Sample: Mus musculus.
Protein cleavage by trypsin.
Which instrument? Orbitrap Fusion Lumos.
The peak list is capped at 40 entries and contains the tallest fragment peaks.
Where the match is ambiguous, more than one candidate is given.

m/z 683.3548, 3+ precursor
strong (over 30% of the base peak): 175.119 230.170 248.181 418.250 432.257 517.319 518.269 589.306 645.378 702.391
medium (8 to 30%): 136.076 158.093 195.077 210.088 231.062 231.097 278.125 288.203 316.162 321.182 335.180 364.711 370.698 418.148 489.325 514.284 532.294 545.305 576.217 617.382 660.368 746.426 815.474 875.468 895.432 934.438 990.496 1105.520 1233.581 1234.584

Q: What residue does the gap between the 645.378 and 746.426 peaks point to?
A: Gap: 101.048 | Match: threonine (T) | Residue mass: 101.048

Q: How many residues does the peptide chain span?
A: 17 residues long.

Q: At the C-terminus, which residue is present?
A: That is arginine (R).

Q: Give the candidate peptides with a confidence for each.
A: (tmt)-TSVQTEDDQLIAGQSAR, probability 99%

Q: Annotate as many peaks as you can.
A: 175.119: y1, 518.269: y5, 589.306: y6, 702.391: y7, 815.474: y8, 418.250: b2, 517.319: b3, 645.378: b4, 746.426: b5, 875.468: b6, 990.496: b7, 1105.520: b8, 1233.581: b9, 158.093: y1-NH3, 316.162: y3-NH3, 489.325: a3, 617.382: a4, 231.062: DD internal, 231.097: TE internal, 230.170: whole tag, 1234.584: b9 M+1

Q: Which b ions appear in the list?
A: b2, b3, b4, b5, b6, b7, b8 and b9.

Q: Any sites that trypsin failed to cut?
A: None present.

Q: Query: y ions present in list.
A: y1, y5, y6, y7 and y8.

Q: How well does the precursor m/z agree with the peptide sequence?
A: Compared with the calculated m/z (683.3534), the error amounts to +2.0 ppm.